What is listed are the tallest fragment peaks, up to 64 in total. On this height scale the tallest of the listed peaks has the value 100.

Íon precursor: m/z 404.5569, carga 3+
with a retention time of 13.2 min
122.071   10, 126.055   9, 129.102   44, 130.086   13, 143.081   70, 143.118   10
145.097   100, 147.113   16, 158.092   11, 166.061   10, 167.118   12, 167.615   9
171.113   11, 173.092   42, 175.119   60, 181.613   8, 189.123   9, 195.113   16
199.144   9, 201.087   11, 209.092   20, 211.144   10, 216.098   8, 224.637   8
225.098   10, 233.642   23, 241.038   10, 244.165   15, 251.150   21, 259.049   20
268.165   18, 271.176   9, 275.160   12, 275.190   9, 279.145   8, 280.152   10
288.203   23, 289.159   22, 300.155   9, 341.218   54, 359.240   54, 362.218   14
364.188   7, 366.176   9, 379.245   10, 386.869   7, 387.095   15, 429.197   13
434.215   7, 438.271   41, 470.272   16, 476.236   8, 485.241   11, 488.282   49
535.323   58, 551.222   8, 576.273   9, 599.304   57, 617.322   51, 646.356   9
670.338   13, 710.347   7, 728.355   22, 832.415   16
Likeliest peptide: KIHSQEEALR at M+1 - 90% or KAFIGC[+57.0215]PPPPK - 5%
The evidence is split between these peptides.
Chemical formula: C51H87N17O17
Calculated monoisotopic mass: 1209.6466 Da
Explained intensity: 32%
Backbone bonds with an ion: 8 of 9
Neutral mass: 1210.649 Da (M+1 peak)
Fragment assignments (first sequence):
122.071   10 <unassigned>, 126.055   9 <unassigned>, 129.102   44 <unassigned>, 130.086   13 <unassigned>, 143.081   70 <unassigned>, 143.118   10 <unassigned>
145.097   100 <unassigned>, 147.113   16 <unassigned>, 158.092   11 <y_1-17>, 166.061   10 <unassigned>, 167.118   12 <unassigned>, 167.615   9 <unassigned>
171.113   11 <unassigned>, 173.092   42 <unassigned>, 175.119   60 <y_1>, 181.613   8 <b_3-17^2>, 189.123   9 <unassigned>, 195.113   16 <unassigned>
199.144   9 <unassigned>, 201.087   11 <unassigned>, 209.092   20 <unassigned>, 211.144   10 <unassigned>, 216.098   8 <unassigned>, 224.637   8 <b_4-18^2>
225.098   10 <unassigned>, 233.642   23 <b_4^2>, 241.038   10 <unassigned>, 244.165   15 <unassigned>, 251.150   21 <unassigned>, 259.049   20 <unassigned>
268.165   18 <unassigned>, 271.176   9 <y_2-17>, 275.160   12 <unassigned>, 275.190   9 <unassigned>, 279.145   8 <unassigned>, 280.152   10 <unassigned>
288.203   23 <y_2>, 289.159   22 <b_5-17^2>, 300.155   9 <unassigned>, 341.218   54 <unassigned>, 359.240   54 <y_3>, 362.218   14 <b_3-17>
364.188   7 <y_6-18^2>, 366.176   9 <unassigned>, 379.245   10 <b_3>, 386.869   7 <unassigned>, 387.095   15 <unassigned>, 429.197   13 <unassigned>
434.215   7 <unassigned>, 438.271   41 <unassigned>, 470.272   16 <y_4-18>, 476.236   8 <y_8-18^2>, 485.241   11 <y_8^2>, 488.282   49 <y_4>
535.323   58 <unassigned>, 551.222   8 <unassigned>, 576.273   9 <unassigned>, 599.304   57 <unassigned>, 617.322   51 <y_5>, 646.356   9 <unassigned>
670.338   13 <unassigned>, 710.347   7 <unassigned>, 728.355   22 <y_6-17>, 832.415   16 <y_7>

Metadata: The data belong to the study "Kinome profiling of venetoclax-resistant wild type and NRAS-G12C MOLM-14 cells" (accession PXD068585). Sample: Homo sapiens. The sample: strain: MOLM-14; material: cells; genotype: NRAS G12C; extract: multiplexed kinase inhibitor bead enrichment. The digest was prepared with trypsin. Fragmentation by HCD; spectra measured on Q Exactive HF.